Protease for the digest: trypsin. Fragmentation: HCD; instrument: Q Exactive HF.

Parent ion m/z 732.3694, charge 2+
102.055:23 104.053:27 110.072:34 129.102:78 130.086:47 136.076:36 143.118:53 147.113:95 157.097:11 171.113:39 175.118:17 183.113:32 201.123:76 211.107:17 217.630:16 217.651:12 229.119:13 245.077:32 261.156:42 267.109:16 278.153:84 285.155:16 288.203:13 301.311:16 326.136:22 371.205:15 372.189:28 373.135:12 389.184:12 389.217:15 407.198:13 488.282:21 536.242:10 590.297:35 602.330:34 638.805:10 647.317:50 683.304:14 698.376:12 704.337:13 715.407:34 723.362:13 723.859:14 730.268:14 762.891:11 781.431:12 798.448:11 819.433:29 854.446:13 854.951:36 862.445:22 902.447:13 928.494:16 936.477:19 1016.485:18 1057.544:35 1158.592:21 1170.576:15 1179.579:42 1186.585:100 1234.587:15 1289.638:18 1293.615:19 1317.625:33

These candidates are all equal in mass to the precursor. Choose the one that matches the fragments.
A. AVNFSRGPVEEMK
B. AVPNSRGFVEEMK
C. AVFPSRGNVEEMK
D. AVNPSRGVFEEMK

AVNPSRGVFEEMK, choice D.

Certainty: 99%
Marked peaks:
- y1, 147.11
- y2, 278.15
- y3, 407.20
- y4, 536.24
- y5, 683.30
- y10, 1179.58
- y10^2+, 590.30
- y11, 1293.62
- y11^2+, 647.32
- b2, 171.11
- b3, 285.16
- b8, 781.43
- b9, 928.49
- b10, 1057.54
- b11, 1186.59
- b12, 1317.63
- y1-H2O, 129.10
- y1-NH3, 130.09
- y3-H2O, 389.18
- y11-NH3^2+, 638.81
- a2, 143.12
- a11, 1158.59
- a12, 1289.64
- p-H2O^2+, 723.36
- p-NH3^2+, 723.86
- int(GV), 157.10
- imm. E, 102.06
- imm. M, 104.05
Probably co-isolated: EVDEQM(+15.99)LNVQNK (2+), giving b2 229.12, y2 261.16, y3 389.22, y4 488.28, y5 602.33, y6 715.41, y7 862.45